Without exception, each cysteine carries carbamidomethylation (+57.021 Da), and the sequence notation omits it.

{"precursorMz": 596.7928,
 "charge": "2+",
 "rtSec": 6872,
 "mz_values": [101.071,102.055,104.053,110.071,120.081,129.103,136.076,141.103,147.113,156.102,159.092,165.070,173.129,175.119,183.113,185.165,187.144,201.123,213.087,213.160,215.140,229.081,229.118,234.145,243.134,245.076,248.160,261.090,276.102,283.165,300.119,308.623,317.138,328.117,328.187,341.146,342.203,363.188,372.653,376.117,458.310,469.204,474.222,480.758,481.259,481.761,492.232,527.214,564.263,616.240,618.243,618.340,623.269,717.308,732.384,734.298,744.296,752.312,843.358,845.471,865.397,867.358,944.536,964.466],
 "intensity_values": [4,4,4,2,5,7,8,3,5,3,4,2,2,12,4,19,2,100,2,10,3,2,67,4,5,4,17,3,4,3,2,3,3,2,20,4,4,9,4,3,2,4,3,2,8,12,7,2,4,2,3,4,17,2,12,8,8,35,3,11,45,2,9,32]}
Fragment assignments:
- Imm-E, 102.055
- Imm-M, 104.053
- y1-H2O, 129.103
- y1, 147.113
- int(IV-CO), 185.165
- a2, 201.123
- int(IV), 213.160
- int(IE-CO), 215.140
- b2, 229.118
- int(IE), 243.134
- int(ED), 245.076
- y2, 248.160
- int(EM), 261.090
- b3, 328.187
- int(VIE), 342.203
- y3, 363.188
- int(MED), 376.117
- y4-H2O, 474.222
- y4, 492.232
- y5, 623.269
- y6-H2O, 734.298
- y6, 752.312
- y7, 865.397
- y8, 964.466
Top hit: DIVIEMEDTK
Posterior probability: 0.99
Molecular formula: C50H85N11O20S | Monoisotopic mass: 1191.5693 Da | Share of listed intensity explained: 71% | Bonds covered: 8 of 9 | Protein match: Myoferlin (MYOF, Q9NZM1) | Stretches of unproven order: D1-I2

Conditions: The origin of the sample is Homo sapiens. Sample conditions: material: colorectal tissue, microdissected cells (FFPE); clinical group: cancer. Protein digestion was performed with trypsin. Fragmentation used: HCD.